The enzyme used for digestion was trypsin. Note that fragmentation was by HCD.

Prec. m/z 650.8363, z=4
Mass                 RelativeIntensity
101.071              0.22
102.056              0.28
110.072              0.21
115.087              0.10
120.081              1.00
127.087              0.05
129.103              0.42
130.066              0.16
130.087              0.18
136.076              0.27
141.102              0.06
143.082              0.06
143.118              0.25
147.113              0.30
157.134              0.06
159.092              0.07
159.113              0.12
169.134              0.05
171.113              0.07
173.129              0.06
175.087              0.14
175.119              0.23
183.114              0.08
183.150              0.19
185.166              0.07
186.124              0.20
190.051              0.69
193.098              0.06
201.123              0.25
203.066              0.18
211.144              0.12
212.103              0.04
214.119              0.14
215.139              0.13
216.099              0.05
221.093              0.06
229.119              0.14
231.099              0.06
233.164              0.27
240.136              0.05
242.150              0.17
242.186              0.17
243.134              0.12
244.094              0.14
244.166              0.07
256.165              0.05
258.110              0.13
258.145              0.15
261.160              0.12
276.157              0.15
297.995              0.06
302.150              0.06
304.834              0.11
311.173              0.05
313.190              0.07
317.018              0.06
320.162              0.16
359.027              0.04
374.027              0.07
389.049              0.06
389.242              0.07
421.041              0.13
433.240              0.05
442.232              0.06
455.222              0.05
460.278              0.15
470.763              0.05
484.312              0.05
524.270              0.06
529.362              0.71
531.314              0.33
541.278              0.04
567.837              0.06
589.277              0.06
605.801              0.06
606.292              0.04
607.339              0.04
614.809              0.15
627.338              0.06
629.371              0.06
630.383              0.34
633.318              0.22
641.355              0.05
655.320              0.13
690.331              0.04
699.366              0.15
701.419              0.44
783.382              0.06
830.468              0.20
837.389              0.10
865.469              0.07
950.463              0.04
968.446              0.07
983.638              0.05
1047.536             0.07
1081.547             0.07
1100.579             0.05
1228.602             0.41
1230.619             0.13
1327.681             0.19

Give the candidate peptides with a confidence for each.
LFQEHPIFSEVISDQEAVAAIEK (0.99)

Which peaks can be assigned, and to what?
mz,ion
101.071,imm Q
102.056,imm E
110.072,imm H
120.081,imm F
129.103,y1-H2O
130.066,y2-NH3++
130.087,y1-NH3
147.113,y1
233.164,a2
242.150,int(AVA)
256.165,int(AAI)
258.145,y2-H2O
261.160,b2
276.157,y2
313.190,int(AVAA)
389.242,y3
433.240,b7++
460.278,y4
470.763,y9-H2O++
531.314,y5
541.278,b9-H2O++
605.801,b10-H2O++
606.292,b10-NH3++
614.809,b10++
630.383,y6
655.320,b5
701.419,y7
830.468,y8
865.469,b7
950.463,b16++
1081.547,b9-H2O
1228.602,b10
1327.681,b11

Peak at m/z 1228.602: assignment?
The ion b10 gives the peak at m/z 1228.602; it corresponds to the first 10 residues (LFQEHPIFSE), charge 1+.